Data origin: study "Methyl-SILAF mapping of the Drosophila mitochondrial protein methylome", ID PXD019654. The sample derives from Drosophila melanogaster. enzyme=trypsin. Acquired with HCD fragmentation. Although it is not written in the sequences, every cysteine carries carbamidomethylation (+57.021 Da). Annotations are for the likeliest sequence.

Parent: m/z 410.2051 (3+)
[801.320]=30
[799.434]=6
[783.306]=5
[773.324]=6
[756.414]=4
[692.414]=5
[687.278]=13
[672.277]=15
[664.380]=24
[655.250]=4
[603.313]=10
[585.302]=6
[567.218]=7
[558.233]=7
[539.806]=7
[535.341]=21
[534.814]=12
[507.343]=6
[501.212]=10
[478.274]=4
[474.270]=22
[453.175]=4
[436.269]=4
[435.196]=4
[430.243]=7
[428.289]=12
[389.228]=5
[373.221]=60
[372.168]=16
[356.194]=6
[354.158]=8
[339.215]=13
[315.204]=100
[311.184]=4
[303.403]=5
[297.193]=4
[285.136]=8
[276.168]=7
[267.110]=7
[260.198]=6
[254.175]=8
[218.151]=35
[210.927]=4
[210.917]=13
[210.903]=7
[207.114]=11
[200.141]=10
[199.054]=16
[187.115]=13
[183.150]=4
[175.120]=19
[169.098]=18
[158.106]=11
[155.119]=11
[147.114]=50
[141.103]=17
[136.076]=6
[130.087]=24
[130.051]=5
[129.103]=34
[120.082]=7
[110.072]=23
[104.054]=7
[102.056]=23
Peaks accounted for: imm E (102.056), imm H (110.072), imm F (120.082), y1-H2O (129.103), y1-NH3 (130.087), PA-CO internal (141.103), y1 (147.114), y3++ (158.106), PA internal (169.098), y2-H2O (200.141), a2 (207.114), y2 (218.151), HE internal (267.110), FH internal (285.136), y3-H2O (297.193), y3 (315.204), b3-H2O (354.158), b3 (372.168), y4 (428.289), HEGE internal (453.175), b4 (501.212), b5 (558.233), b6 (687.278), a7 (773.324), b7-H2O (783.306), b7 (801.320)
Possible sequences:
- SFHEGENLPAK, 99%
Monoisotopic mass: 1227.5884 Da | Precursor mass error: +4.1 ppm | Intensity explained: 56% | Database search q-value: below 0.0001 | Observed mass: 1227.593 Da | Order taken from the database: S1-H3